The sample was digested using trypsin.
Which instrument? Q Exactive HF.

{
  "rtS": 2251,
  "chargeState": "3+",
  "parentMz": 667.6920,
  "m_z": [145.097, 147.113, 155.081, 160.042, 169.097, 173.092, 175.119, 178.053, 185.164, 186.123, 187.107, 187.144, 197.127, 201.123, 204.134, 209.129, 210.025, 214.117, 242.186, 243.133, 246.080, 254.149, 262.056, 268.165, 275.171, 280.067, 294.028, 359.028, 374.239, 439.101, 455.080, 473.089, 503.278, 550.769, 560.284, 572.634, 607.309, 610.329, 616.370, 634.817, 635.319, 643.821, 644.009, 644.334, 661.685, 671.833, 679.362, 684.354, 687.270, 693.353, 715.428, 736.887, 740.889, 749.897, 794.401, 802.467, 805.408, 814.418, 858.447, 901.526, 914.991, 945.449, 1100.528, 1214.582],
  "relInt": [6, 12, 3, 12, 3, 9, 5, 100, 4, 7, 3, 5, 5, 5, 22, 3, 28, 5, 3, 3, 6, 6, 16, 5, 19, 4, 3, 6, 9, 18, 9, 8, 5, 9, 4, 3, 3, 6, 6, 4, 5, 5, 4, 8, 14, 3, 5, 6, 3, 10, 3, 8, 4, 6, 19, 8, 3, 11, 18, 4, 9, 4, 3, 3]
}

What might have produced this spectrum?
* ATLKDDRGQDVSVLEVAGK [confident]

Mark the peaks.
a2+ 145.097, y1+ 147.113, b2-H2O+ 155.081, b2+ 173.092, y2-H2O+ 186.123, y2-NH3+ 187.107, y2+ 204.134, internal-LK 242.186, internal-LE 243.133, b3-H2O+ 268.165, y3+ 275.171, y4+ 374.239, y5+ 503.278, b10++ 550.769, y16+++ 572.634, y17+++ 610.329, y6+ 616.370, b12-H2O++ 634.817, b12-H2O++ 13C 635.319, b12++ 643.821, y18+++ 644.009, prec-H2O+++ 661.685, b13-H2O++ 684.354, b13++ 693.353, y7+ 715.428, y14++ 736.887, b14-H2O++ 740.889, b14++ 749.897, y15++ 794.401, y8+ 802.467, b15-H2O++ 805.408, b15++ 814.418, y16++ 858.447, y9+ 901.526, y17++ 914.991, b10+ 1100.528